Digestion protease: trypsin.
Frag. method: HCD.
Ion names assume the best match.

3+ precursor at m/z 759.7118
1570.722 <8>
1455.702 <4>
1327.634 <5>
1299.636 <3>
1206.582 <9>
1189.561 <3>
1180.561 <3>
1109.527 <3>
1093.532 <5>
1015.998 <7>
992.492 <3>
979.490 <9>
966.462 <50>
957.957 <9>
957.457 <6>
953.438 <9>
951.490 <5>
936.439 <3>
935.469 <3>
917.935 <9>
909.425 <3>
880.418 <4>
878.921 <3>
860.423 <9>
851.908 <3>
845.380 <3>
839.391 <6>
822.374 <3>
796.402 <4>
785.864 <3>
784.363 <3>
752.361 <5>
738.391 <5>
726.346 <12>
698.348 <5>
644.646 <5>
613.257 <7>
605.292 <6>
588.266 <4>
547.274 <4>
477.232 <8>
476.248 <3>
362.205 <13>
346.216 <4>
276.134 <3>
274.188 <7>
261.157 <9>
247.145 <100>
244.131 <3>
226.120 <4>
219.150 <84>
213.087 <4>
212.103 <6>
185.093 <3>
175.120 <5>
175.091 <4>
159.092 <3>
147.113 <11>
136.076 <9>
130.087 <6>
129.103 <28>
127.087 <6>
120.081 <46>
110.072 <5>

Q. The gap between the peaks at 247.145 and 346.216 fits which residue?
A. Taking the difference yields 99.071, in agreement with valine (V), residue mass 99.068.

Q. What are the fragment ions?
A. 147.113 [y1 +K] | 261.157 [y2 +N] | 362.205 [y3 +T] | 477.232 [y4 +D] | 605.292 [y5 +Q] | 752.361 [y6 +F] | 839.391 [y7 +S] | 953.438 [y8 +N] | 1109.527 [y10 +GV] | 1206.582 [y11 +P] | 738.391 [y13(2+) +RL] | 860.423 [y15(2+) +ED] | 917.935 [y16(2+) +D] | 966.462 [y17(2+) +P] | 644.646 [y17(3+)] | 1015.998 [y18(2+) +V] | 247.145 [b2 +VF] | 346.216 [b3 +V] | 129.103 [y1-18] | 130.087 [y1-17] | 244.131 [y2-17] | 588.266 [y5-17] | 822.374 [y7-17] | 1189.561 [y11-17] | 851.908 [y15-17(2+)] | 909.425 [y16-17(2+)] | 957.457 [y17-18(2+)] | 957.957 [y17-17(2+)] | 219.150 [a2] | 185.093 [internal-PD-28] | 213.087 [internal-PD] | 276.134 [internal-FQ] | 613.257 [internal-PDEDR] | 726.346 [internal-PDEDRL] | 120.081 [Imm-F]

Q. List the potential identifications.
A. VFVPDEDRLPGVNSFQDTNK
Reliability: 99%